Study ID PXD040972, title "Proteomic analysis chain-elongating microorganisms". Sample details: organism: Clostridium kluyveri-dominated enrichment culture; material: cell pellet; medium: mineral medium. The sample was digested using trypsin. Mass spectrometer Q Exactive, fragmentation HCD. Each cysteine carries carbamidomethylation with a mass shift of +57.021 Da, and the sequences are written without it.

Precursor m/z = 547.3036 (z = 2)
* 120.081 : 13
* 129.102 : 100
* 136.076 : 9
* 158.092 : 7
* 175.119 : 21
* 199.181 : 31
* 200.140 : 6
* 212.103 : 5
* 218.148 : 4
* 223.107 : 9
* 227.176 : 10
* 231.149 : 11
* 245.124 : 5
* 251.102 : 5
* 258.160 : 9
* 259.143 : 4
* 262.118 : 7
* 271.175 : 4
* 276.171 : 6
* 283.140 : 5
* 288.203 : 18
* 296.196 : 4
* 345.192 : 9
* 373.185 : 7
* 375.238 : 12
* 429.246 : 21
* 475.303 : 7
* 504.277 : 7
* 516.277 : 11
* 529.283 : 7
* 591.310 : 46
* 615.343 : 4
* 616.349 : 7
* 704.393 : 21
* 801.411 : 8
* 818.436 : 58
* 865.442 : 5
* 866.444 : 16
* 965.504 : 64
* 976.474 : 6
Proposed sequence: KFNISEISR
Probability: 99%
Mods: none; Calculated mass: 1092.5928 Da; Intensity explained: 49%; Bond coverage: 7 of 8; Precursor neutral mass: 1092.593 Da; Residues whose order the peaks leave open: I7-S8
Assignments: Imm-F 120.081, y1-NH3 158.092, y1 175.119, y2-NH3 245.124, b2-H2O 258.160, b2-NH3 259.143, FN internal 262.118, b2 276.171, b3-NH3 373.185, y3 375.238, y4 504.277, y5 591.310, y6 704.393, y7-NH3 801.411, y7 818.436, y8 965.504